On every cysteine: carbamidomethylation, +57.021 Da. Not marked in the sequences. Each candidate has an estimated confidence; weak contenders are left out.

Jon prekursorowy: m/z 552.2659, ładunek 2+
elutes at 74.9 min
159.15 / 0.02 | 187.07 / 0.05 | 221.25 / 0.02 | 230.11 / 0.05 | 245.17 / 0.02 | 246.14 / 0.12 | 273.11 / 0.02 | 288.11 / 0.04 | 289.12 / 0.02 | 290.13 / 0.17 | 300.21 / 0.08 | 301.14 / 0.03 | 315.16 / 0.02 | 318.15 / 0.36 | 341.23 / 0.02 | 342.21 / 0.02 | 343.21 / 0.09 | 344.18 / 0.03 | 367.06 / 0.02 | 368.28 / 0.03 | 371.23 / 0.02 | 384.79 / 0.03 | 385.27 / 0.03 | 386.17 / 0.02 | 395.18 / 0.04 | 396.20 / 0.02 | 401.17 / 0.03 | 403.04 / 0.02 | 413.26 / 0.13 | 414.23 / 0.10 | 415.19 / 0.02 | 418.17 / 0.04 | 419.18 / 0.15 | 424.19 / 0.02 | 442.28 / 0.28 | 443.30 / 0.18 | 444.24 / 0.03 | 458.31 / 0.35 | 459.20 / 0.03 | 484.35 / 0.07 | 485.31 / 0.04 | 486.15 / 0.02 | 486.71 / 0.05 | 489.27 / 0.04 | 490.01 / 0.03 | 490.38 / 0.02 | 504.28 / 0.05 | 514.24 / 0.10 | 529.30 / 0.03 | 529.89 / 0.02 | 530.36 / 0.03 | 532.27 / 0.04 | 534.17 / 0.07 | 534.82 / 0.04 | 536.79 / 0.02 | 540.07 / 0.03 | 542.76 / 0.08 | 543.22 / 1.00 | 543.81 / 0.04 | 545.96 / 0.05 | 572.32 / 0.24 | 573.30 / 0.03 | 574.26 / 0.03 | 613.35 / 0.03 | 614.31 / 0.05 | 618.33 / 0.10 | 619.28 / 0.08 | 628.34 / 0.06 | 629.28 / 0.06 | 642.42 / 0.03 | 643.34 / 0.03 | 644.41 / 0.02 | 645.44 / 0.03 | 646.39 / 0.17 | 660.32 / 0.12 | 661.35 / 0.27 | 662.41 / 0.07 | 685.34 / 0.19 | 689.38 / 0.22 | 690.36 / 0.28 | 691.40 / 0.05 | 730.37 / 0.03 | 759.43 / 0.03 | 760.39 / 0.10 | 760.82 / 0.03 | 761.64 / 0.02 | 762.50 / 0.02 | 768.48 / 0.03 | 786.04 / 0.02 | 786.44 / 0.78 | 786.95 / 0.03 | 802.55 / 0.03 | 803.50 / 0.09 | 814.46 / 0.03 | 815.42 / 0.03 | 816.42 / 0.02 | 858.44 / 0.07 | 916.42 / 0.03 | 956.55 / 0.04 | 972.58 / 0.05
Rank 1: MWTLNPDAR, probability 99%
Mods: none | Theoretical neutral mass: 1102.5230 Da | Bond coverage: 6 of 8 | Organism: Prymnesium parvum
Ions assigned: [(159.15, "imm W"), (246.14, "y2"), (290.13, "a2"), (300.21, "b2-H2O"), (318.15, "b2"), (343.21, "y3-H2O or y6++"), (401.17, "b3-H2O"), (419.18, "b3"), (458.31, "y4"), (459.20, "y4 iso1"), (514.24, "b4-H2O"), (532.27, "b4"), (543.22, "parent-H2O++"), (572.32, "y5"), (573.30, "y5 iso1"), (618.33, "a5"), (628.34, "b5-H2O"), (646.39, "b5"), (685.34, "y6"), (768.48, "y7-H2O"), (786.44, "y7"), (858.44, "b7"), (972.58, "y8")]

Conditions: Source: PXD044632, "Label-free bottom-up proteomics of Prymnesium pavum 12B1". This sample is of Prymnesium parvum origin. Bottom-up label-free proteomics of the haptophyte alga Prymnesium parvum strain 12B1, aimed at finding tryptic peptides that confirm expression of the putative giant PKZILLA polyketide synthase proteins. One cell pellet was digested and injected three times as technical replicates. The sample: strain: 12B1; material: lyophilized cell pellet; extract: tryptic peptides (urea/SDS lysate). Peptides were produced with trypsin as the protease. Tandem mass spectra were obtained on Orbitrap Fusion by means of CID fragmentation. Fragment masses are of low resolution, good to about 0.5 m/z.